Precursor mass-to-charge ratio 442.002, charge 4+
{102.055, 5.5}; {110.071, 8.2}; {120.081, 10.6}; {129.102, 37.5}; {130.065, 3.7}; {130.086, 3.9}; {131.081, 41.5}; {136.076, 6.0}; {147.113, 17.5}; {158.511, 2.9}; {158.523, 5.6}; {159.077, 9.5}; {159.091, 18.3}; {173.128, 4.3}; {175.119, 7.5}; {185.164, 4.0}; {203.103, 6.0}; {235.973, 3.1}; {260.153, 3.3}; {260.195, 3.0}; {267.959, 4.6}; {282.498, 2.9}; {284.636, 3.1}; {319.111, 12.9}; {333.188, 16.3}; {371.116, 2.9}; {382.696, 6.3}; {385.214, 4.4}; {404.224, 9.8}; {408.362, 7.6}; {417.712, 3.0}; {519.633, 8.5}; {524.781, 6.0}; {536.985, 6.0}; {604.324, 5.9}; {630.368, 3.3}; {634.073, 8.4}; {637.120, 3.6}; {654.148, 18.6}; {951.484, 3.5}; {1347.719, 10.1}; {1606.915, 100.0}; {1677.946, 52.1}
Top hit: SAATRIDRTPHWLIK [good]
PTMs: none
Molecular formula: C79H129N25O21
Monoisotopic mass: 1763.9795 Da
Matched intensity: 58%
Bonds covered: 4 of 14
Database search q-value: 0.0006
Species: Escherichia coli
Matched peaks: [(110.071, "immonium H"), (129.102, "y1-H2O"), (130.086, "y1-NH3"), (131.081, "a2"), (147.113, "y1"), (159.077, "b2"), (159.091, "immonium W"), (260.195, "y2"), (1606.915, "y13"), (1677.946, "y14")]

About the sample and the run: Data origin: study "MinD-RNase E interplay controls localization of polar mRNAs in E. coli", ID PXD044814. Sample origin: Escherichia coli. Conditions of this sample: strain: chi1488 (minicell-producing); material: minicells (cell poles); extract: anti-GFP pull-down of MS2-GFP-bound RNA, on-bead tryptic digest. Proteins were digested with trypsin. Mass spectrometer: Q Exactive Plus. Processing: isotope clusters collapsed and converted to charge 1; other peaks left as measured.